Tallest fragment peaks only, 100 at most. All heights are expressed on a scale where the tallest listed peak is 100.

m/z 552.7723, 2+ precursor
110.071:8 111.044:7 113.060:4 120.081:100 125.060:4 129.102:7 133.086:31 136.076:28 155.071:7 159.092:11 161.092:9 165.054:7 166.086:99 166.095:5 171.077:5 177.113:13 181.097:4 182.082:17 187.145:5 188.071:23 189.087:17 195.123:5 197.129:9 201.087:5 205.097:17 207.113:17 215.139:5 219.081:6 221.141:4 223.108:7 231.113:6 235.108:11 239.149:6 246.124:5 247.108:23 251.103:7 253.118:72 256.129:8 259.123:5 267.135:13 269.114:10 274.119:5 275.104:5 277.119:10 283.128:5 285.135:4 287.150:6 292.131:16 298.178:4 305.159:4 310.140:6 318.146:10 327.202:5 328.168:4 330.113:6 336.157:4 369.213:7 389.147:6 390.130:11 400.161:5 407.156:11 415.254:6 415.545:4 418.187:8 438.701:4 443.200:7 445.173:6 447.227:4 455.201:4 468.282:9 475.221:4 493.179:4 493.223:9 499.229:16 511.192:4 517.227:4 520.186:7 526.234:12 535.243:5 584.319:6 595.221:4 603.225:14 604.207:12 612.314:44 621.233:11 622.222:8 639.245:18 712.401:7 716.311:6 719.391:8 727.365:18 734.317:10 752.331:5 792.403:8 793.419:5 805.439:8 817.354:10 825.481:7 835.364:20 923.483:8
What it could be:
#1 HFDVLPTEF - firm, 98%
Modifications: none
Calculated monoisotopic mass: 1103.5288 Da
Precursor mass error: +1.2 ppm
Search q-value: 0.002
Species: Homo sapiens
Precursor neutral mass: 1103.530 Da
Order taken from the database: H1-F2, P6-E8
Matched peaks:
m/z 110.07: imm H
m/z 120.08: imm F
m/z 166.09: y1
m/z 277.12: y2-H2O
m/z 285.14: b2
m/z 400.16: b3
m/z 475.22: y4-H2O
m/z 499.23: b4
m/z 584.32: a5
m/z 612.31: b5
m/z 792.40: b7-H2O

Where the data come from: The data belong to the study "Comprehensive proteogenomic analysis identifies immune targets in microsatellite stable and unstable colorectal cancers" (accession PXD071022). This sample is of Homo sapiens origin. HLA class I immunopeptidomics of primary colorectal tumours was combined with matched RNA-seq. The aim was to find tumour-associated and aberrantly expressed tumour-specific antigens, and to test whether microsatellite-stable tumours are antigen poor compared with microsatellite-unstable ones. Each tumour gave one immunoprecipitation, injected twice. Sample details: material: primary tumor tissue (sigmoid colon); clinical group: colon adenocarcinoma; extract: HLA class I peptides (W6/32 immunoprecipitation). No enzymatic digestion preceded the measurement of these peptides. Recorded on Orbitrap Ascend.